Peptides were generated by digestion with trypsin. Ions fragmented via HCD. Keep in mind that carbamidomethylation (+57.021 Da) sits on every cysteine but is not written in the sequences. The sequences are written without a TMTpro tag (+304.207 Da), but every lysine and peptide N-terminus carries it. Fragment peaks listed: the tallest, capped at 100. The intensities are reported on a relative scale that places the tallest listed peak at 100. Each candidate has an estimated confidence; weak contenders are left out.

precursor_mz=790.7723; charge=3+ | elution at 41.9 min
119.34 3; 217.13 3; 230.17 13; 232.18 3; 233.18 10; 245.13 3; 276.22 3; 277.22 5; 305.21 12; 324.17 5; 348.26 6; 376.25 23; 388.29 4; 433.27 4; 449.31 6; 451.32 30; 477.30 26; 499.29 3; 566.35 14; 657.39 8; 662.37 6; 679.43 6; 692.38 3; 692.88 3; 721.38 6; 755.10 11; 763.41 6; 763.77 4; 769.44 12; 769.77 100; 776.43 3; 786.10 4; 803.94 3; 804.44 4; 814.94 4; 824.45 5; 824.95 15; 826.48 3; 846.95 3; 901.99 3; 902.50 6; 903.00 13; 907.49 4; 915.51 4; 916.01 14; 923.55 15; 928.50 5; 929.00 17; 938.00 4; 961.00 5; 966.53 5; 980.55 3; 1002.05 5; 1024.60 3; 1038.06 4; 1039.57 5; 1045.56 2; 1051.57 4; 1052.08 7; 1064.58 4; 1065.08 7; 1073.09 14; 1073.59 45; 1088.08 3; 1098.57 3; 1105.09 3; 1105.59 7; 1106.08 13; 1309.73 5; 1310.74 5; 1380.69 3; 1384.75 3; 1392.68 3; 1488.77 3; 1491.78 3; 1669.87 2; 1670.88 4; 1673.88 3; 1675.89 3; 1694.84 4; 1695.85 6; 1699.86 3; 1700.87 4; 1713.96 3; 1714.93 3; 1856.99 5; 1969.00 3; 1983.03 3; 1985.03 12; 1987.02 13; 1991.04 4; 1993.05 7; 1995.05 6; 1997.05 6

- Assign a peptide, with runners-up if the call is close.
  {"ATPM[Oxidation]PSRPSTTPFIDK": "firm, 99%"}

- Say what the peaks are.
  305.21: tag ion
348.26: a_1
376.25: b_1
449.31: a_2
451.32: y_1
477.30: b_2
566.35: y_2
657.39: b_4-CH4SO
679.43: y_3
721.38: b_4
769.44: precursor-CH4SO+++
923.55: y_5
1024.60: y_6
1309.73: y_9
1310.74: y_9 iso1
1673.88: b_13-H2O
1995.05: y_15

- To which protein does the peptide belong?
  Microtubule-associated protein 4 (MAP4, P27816), residues 891 to 906.